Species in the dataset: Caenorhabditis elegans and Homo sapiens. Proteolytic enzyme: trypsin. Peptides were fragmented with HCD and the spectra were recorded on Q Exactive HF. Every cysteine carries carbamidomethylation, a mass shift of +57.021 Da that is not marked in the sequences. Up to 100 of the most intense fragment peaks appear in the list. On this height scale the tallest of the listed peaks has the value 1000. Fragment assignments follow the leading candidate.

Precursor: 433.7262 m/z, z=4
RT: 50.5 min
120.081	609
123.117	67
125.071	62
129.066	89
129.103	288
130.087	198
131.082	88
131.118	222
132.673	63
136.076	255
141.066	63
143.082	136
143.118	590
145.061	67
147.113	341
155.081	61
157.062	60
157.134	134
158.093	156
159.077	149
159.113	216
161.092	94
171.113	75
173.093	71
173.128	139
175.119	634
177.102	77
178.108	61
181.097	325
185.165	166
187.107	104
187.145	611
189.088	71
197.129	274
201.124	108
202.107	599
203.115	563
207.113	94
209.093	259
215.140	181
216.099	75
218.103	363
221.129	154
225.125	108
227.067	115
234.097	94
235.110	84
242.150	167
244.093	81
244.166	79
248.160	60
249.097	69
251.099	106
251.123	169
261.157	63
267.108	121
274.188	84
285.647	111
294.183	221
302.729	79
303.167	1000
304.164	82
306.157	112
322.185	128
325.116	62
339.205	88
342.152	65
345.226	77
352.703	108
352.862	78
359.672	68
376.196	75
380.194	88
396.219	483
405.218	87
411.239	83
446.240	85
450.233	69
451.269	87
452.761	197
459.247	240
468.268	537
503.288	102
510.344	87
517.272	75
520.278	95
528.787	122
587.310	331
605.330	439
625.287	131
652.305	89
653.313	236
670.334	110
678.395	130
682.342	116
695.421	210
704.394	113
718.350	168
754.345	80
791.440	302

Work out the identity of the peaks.
y1: 175.119
y2: 274.188
y4: 468.268
y5: 605.330
y5++: 303.167
y6: 704.394
y6++: 352.703
y7: 791.440
y7++: 396.219
y8++: 452.761
y9++: 503.288
y1-NH3: 158.093
b2-H2O: 209.093
b4-H2O: 450.233
internal PLQ: 339.205

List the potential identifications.
EPLQDGSTISVHGHVR, firm

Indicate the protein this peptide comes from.
Galectin (lec-10, G5EBV4, Caenorhabditis elegans), residues 17 to 32.

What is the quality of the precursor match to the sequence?
The deviation from the calculated m/z of 433.7248 is +3.3 ppm.

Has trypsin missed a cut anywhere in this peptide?
It has none.

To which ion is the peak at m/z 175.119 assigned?
The peak at m/z 175.119 is the ion y1, which here means the last residue (R), charge 1+.